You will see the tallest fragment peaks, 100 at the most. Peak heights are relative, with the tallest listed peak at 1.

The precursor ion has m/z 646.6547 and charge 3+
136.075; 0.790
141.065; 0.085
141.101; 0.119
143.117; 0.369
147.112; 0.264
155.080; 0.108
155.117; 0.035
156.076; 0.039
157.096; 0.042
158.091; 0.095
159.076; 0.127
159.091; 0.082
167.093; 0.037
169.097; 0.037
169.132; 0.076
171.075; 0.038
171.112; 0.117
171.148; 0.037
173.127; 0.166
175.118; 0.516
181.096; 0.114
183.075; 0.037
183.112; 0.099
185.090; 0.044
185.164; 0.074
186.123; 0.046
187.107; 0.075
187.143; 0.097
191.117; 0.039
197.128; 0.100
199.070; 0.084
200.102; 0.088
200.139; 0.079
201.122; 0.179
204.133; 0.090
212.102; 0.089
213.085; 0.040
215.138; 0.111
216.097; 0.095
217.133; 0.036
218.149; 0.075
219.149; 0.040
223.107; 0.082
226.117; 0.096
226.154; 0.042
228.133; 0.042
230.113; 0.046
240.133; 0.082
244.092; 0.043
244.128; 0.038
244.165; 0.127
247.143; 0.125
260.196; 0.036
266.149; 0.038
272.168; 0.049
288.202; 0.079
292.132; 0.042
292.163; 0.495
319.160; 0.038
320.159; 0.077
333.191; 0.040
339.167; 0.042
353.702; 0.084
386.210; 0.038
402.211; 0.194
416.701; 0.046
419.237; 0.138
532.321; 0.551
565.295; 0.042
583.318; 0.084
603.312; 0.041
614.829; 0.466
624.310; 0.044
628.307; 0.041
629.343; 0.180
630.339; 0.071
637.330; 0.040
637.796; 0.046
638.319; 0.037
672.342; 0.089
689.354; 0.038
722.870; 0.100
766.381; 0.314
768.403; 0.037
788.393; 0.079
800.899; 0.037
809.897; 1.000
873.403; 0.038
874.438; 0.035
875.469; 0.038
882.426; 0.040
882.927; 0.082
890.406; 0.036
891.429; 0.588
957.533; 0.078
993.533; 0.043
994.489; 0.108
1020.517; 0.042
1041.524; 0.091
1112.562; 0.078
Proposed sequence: [+57.0215]-VYSSTDVAC[+57.0215]LRPSAQAR (leaning)
Measured neutral mass: 1936.942 Da
Peak assignments: 809.90 -> y15++; 136.08 -> imm(Y); 891.43 -> y16++; 175.12 -> y1; 292.16 -> a2; 614.83 -> y11++; 143.12 -> internal VA-CO; 766.38 -> y14++; 159.08 -> internal SA; 171.11 -> internal VA; 722.87 -> y13++; 158.09 -> y1-NH3; 1041.52 -> y9-NH3; 672.34 -> y12++; 200.10 -> internal AQ; 141.07 -> internal SA-H2O; 882.93 -> b16++ isotope; 1112.56 -> y10-NH3; 320.16 -> b2; 185.09 -> internal PS; 565.30 -> y10++; 157.10 -> b1; 882.43 -> b16++; 768.40 -> y7-NH3; 800.90 -> y15-H2O++

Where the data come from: Organism: Phaeodactylum tricornutum. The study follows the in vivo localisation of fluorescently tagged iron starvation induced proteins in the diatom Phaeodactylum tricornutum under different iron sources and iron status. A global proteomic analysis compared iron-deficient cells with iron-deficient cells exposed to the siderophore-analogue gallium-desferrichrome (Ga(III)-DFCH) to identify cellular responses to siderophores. The protease here was trypsin. Instrument used: Q Exactive Plus.